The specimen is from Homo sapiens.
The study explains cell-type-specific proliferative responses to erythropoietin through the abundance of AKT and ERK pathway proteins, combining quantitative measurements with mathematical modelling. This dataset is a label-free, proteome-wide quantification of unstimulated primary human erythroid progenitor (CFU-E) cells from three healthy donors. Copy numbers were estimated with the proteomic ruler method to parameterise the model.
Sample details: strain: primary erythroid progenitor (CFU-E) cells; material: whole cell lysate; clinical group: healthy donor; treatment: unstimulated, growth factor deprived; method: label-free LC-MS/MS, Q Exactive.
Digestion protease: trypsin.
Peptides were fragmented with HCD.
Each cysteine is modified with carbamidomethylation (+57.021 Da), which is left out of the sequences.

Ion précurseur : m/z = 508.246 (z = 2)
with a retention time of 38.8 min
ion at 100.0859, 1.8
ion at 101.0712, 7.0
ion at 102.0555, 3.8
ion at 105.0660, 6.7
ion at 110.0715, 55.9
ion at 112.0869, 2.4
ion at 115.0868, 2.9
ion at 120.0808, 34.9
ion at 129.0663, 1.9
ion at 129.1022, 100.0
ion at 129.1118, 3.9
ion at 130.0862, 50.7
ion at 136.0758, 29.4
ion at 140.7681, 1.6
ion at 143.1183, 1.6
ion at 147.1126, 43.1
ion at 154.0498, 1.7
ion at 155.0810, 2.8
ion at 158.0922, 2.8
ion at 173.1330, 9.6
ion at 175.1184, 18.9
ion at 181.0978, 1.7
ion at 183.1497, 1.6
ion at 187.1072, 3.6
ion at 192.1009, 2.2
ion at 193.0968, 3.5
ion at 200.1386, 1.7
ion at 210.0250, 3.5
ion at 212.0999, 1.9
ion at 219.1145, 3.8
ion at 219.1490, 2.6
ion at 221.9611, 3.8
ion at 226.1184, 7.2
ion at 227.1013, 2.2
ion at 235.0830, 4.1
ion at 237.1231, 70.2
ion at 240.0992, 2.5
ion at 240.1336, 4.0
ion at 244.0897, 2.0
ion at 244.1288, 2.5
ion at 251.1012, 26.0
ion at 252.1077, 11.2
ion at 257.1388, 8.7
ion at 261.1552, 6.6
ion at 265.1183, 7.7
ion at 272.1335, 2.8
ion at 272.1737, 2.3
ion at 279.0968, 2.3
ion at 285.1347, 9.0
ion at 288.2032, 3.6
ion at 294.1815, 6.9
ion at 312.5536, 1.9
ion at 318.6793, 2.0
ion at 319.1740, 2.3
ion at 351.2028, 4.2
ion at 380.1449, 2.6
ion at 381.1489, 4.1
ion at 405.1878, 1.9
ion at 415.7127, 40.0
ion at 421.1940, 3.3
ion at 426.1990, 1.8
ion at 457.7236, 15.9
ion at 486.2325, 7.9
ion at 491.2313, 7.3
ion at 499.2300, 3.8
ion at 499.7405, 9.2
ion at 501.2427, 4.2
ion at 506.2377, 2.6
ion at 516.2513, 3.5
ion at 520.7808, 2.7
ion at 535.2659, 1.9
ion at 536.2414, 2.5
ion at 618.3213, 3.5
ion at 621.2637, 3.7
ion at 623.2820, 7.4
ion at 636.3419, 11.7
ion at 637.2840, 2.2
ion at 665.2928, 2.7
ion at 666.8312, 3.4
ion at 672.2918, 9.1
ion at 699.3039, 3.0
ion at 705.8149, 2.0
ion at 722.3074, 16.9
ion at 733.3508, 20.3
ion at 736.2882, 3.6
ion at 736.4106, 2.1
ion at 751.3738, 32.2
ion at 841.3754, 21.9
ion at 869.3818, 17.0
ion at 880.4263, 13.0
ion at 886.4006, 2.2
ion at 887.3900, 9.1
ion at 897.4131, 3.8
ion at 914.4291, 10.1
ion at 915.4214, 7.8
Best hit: TYDREGFK, probability 0.99
PTMs: none; Molecular formula: C45H66N12O15; Theoretical neutral mass: 1014.4771 Da; Matched intensity: 58%; Observed mass: 1014.477 Da; Order not fixed by the main ion series: none
Annotated peaks:
102.0555  imm E
112.0869  imm R-NH3
120.0808  imm F
129.1022  y1-H2O
129.1118  imm R
130.0862  y1-NH3
136.0758  imm Y
147.1126  y1
237.1231  a2
251.1012  int(YD-CO)
265.1183  b2
272.1335  int(DR)
279.0968  int(YD)
294.1815  y2
318.6793  y5++
351.2028  y3
380.1449  b3
457.7236  y7++
499.7405  precursor-NH3++
536.2414  b4
636.3419  y5
665.2928  b5
722.3074  b6
733.3508  y6-H2O
751.3738  y6
869.3818  b7
897.4131  y7-NH3
914.4291  y7